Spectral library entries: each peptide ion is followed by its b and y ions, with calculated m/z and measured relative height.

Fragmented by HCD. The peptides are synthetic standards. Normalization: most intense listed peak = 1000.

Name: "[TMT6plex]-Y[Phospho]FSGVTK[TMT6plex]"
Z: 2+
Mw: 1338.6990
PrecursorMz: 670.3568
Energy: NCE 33
m_z: [376.276, 473.200, 477.323, 576.392, 620.268, 633.413, 707.300, 720.445, 764.322, 863.390, 867.514, 964.438]
rel_int: [930, 990, 1000, 200, 410, 550, 270, 690, 230, 640, 850, 140]
label: ["y1", "b1", "y2", "y3", "b2", "y4", "b3", "y5", "b4", "b5", "y6", "b6"]

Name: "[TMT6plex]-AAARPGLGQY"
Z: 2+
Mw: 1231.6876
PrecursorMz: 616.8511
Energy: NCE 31
m_z: [182.081, 301.207, 310.140, 367.161, 372.244, 377.232, 433.774, 443.282, 462.285, 526.314, 634.320, 790.421, 861.458, 866.541, 923.562, 932.495]
rel_int: [161, 398, 118, 75, 215, 54, 86, 183, 226, 882, 1000, 129, 290, 54, 118, 807]
label: ["y1", "b1", "y2", "y3", "b2", "b6(2+)", "b7(2+)", "b3", "b8(2+)", "b9(2+)", "y6", "y7", "y8", "b7", "b8", "y9"]

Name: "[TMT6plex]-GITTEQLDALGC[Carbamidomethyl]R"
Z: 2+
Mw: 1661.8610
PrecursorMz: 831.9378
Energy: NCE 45
m_z: [175.119, 287.192, 335.150, 392.171, 400.276, 501.323, 505.255, 576.292, 602.371, 691.319, 731.414, 804.403, 859.472, 932.462, 972.556, 1061.504, 1087.583, 1158.620]
rel_int: [550, 1000, 70, 140, 420, 390, 100, 940, 330, 70, 400, 40, 300, 70, 40, 20, 160, 20]
label: ["y1", "b1", "y2", "y3", "b2", "b3", "y4", "y5", "b4", "y6", "b5", "y7", "b6", "y8", "b7", "y9", "b8", "b9"]

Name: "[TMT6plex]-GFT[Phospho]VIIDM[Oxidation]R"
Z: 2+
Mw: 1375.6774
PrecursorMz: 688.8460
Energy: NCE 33
m_z: [175.119, 287.192, 322.154, 434.260, 437.181, 550.265, 615.274, 663.349, 714.343, 762.418, 827.427, 940.511, 1055.538]
rel_int: [120, 50, 1000, 90, 60, 80, 50, 60, 30, 130, 110, 40, 240]
label: ["y1", "b1", "y2", "b2", "y3", "y4", "b3", "y5", "b4", "y6", "b5", "b6", "b7"]

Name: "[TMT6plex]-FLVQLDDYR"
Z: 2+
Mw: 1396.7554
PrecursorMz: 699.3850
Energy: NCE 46
m_z: [175.119, 338.182, 377.239, 453.209, 490.323, 568.236, 589.391, 717.450, 809.379, 908.447, 945.561]
rel_int: [460, 1000, 520, 90, 420, 10, 190, 70, 10, 10, 10]
label: ["y1", "y2", "b1", "y3", "b2", "y4", "b3", "b4", "y6", "y7", "b6"]

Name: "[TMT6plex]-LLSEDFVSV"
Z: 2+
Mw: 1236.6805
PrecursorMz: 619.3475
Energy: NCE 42
m_z: [118.086, 205.118, 343.254, 456.338, 543.370, 672.413, 787.440, 934.508]
rel_int: [90, 240, 180, 160, 80, 100, 1000, 130]
label: ["y1", "y2", "b1", "b2", "b3", "b4", "b5", "b6"]

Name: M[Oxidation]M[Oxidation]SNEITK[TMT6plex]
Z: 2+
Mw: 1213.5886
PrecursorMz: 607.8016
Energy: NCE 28
m_z: [295.078, 376.276, 382.110, 477.323, 496.153, 534.284, 590.407, 625.196, 719.450, 738.280, 833.493, 839.327, 920.525]
rel_int: [410, 320, 90, 1000, 90, 20, 460, 190, 200, 100, 170, 20, 340]
label: ["b2", "y1", "b3", "y2", "b4", "y7(2+)", "y3", "b5", "y4", "b6", "y5", "b7", "y6"]

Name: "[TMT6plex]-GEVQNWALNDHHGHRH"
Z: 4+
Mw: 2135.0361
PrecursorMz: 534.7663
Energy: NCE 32
m_z: [156.077, 312.178, 322.162, 390.692, 416.234, 448.205, 449.237, 505.227, 506.258, 515.303, 561.769, 597.287, 643.361, 690.327, 747.348, 757.404, 780.376]
rel_int: [130, 80, 80, 280, 580, 90, 70, 140, 270, 650, 800, 1000, 430, 210, 250, 570, 120]
label: ["y1", "y2", "y5(2+)", "y6(2+)", "b2", "y7(2+)", "y3", "y8(2+)", "y4", "b3", "y9(2+)", "y10(2+)", "b4", "y11(2+)", "y12(2+)", "b5", "y6"]

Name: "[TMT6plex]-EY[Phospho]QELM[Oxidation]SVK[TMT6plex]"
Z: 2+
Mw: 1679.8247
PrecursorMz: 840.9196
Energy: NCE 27
m_z: [359.213, 376.276, 475.344, 562.376, 602.242, 709.412, 730.301, 822.496, 859.344, 951.538, 972.428, 1119.463, 1206.495, 1305.564, 1322.626]
rel_int: [220, 1000, 140, 280, 120, 130, 80, 160, 260, 40, 170, 130, 50, 120, 70]
label: ["b1", "y1", "y2", "y3", "b2", "y4", "b3", "y5", "b4", "y6", "b5", "b6", "b7", "b8", "y8"]

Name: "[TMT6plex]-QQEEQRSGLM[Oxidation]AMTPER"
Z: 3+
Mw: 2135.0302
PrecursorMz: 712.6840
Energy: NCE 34
m_z: [175.119, 358.229, 401.214, 514.770, 615.330, 643.339, 696.840, 704.340, 744.373, 868.419, 981.467]
rel_int: [1000, 200, 200, 400, 400, 400, 600, 400, 800, 200, 200]
label: ["y1", "b1", "y3", "b6(2+)", "b3", "b9(2+)", "y12(2+)", "y6", "b4", "b13(2+)", "b15(2+)"]